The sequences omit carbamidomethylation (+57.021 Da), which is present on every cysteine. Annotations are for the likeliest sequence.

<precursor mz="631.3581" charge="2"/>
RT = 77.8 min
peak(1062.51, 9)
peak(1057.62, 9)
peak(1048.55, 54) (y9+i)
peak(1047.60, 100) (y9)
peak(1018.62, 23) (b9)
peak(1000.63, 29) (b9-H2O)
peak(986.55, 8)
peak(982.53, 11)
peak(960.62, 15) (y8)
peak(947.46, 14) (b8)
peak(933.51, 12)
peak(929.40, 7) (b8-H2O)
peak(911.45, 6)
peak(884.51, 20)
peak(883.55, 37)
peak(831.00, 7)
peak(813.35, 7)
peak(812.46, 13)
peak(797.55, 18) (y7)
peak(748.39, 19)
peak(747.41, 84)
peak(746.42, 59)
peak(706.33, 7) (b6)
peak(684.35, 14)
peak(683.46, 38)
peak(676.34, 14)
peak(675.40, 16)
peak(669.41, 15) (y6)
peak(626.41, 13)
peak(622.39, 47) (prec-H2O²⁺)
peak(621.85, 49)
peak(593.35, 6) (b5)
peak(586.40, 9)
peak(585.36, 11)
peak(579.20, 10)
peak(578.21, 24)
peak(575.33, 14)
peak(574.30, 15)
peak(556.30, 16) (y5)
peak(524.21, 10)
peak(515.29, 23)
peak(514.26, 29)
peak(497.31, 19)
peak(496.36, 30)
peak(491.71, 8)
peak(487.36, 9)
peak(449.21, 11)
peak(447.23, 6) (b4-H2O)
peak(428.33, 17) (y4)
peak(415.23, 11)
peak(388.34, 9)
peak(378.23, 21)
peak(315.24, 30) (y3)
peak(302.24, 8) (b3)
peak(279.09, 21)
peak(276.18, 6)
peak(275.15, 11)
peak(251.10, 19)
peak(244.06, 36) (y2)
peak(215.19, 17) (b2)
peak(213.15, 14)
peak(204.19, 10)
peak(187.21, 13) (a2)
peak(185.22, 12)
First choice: TLSYQLQLAPK [99%]
Modified residues: none
Calculated mass: 1260.7078 Da
Bond coverage: 8 of 10
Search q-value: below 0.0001
From protein: Uncharacterized protein (AB1Y20_010673, A0AB34IS24)
Location: 111-121
Taxon: Prymnesium parvum
Measured neutral mass: 1260.702 Da
Stretches of unproven order: T1-L2, P10-K11

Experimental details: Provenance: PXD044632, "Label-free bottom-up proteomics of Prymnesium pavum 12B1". The sample was sourced from Prymnesium parvum. Experimental condition: strain: 12B1; material: lyophilized cell pellet; extract: tryptic peptides (urea/SDS lysate). Proteins were digested with trypsin. The peptide ions were fragmented by CID; the mass spectrometer was Orbitrap Fusion. Fragment masses are of low resolution, good to about 0.5 m/z.